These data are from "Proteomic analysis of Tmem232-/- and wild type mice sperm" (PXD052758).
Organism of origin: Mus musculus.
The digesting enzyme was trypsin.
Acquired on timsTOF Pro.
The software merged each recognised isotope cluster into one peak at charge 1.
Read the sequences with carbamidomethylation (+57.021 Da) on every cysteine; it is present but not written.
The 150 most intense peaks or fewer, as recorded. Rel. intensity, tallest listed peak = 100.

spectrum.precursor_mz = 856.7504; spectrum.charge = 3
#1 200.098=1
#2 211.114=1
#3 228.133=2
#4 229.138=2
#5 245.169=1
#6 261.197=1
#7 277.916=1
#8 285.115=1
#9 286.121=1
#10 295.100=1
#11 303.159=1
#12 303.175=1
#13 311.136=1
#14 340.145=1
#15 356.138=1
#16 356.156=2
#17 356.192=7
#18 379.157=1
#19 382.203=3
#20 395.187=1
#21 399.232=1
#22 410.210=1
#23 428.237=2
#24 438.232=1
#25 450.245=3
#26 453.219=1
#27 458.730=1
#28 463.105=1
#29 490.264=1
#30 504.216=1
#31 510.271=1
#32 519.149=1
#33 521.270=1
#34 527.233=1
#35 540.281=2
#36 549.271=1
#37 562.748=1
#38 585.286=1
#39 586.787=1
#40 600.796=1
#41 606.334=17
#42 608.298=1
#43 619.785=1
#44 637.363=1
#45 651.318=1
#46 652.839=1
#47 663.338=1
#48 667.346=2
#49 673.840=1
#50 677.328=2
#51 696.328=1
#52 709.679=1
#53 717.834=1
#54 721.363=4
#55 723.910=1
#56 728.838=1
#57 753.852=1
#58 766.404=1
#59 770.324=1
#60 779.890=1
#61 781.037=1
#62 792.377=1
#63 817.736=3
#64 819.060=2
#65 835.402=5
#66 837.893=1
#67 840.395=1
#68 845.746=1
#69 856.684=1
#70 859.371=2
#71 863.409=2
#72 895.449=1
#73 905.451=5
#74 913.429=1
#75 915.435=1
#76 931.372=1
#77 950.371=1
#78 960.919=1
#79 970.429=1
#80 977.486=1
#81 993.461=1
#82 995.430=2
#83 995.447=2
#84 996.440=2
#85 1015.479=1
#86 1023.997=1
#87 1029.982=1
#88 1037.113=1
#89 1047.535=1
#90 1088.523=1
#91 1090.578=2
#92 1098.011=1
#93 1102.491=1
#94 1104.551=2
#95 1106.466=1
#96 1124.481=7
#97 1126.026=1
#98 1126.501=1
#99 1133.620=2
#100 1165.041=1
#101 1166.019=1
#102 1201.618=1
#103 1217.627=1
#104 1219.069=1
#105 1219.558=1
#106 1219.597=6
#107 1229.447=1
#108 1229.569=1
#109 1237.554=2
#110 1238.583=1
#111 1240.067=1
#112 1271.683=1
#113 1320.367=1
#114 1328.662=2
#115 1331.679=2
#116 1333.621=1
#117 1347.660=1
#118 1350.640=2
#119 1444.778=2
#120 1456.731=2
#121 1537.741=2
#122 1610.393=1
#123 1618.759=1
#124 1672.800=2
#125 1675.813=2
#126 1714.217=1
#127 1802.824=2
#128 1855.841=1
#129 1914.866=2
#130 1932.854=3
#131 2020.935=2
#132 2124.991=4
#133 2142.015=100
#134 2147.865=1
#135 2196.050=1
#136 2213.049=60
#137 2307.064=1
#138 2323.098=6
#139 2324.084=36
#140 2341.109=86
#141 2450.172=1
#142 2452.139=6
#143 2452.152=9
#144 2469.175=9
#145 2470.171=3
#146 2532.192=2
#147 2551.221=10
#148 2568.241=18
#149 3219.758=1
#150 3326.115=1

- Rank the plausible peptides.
  VQQAPIEEHWIIECNDGVFQR (almost certain)

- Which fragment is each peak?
  228.133 b2 | 303.175 y2 | 356.192 b3 | 410.210 b4-NH3 | 450.245 y3 | 519.149 ECND internal | 562.748 y9(2+) | 600.796 b10-H2O(2+) | 606.334 y5 | 637.363 b6 | 721.363 y6 | 766.404 b7 | 781.037 y19(3+) | 835.402 y7 | 895.449 b8 | 915.435 b15-H2O(2+) | 995.430 y8 | 996.440 y8 isotope | 1015.479 b9-NH3 | 1098.011 y18-H2O(2+) | 1106.466 y9-H2O | 1124.481 y9 | 1237.554 y10 | 1331.679 b11 | 1333.621 y11-NH3 | 1350.640 y11 | 1444.778 b12 | 1802.824 y14 | 1914.866 y15-NH3 | 2124.991 y17-NH3 | 2142.015 y17 | 2196.050 y18-NH3 | 2213.049 y18 | 2323.098 y19-H2O | 2324.084 y19-NH3 | 2341.109 y19 | 2452.139 y20-NH3 | 2469.175 y20 | 2470.171 y20 isotope | 2568.241 p